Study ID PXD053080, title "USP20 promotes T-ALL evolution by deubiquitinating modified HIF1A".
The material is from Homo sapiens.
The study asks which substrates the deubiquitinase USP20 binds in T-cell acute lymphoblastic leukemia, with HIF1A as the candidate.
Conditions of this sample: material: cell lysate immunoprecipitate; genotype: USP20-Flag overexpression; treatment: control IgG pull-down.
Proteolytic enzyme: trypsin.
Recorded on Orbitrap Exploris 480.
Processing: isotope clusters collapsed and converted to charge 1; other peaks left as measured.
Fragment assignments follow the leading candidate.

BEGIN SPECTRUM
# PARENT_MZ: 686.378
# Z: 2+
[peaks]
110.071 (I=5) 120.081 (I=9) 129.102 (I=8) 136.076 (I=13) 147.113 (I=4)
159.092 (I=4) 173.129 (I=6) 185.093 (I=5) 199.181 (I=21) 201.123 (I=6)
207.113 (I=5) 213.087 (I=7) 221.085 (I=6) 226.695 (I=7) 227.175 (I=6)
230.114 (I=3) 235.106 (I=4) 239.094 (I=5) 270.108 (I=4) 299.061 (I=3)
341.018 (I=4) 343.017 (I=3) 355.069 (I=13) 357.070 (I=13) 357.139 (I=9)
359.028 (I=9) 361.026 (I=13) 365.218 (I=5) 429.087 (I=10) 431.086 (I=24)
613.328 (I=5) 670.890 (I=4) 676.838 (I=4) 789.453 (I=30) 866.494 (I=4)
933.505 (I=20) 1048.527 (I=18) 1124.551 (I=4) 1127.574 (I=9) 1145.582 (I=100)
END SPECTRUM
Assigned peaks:
147.113 y1
365.218 y3
789.453 y7
933.505 y9
1048.527 y10
1145.582 y11
227.175 b2
129.102 y1-H2O
201.123 y2-NH3
1127.574 y11-H2O
199.181 a2
185.093 int(SP)
213.087 int(PD)
270.108 int(PDG)
357.139 int(PDGS)
120.081 immonium F
Sequence: LLPDGSPVDIFAK (99%)
Theoretical neutral mass: 1370.7446 Da | Bond coverage: 6 of 12 | Species: Homo sapiens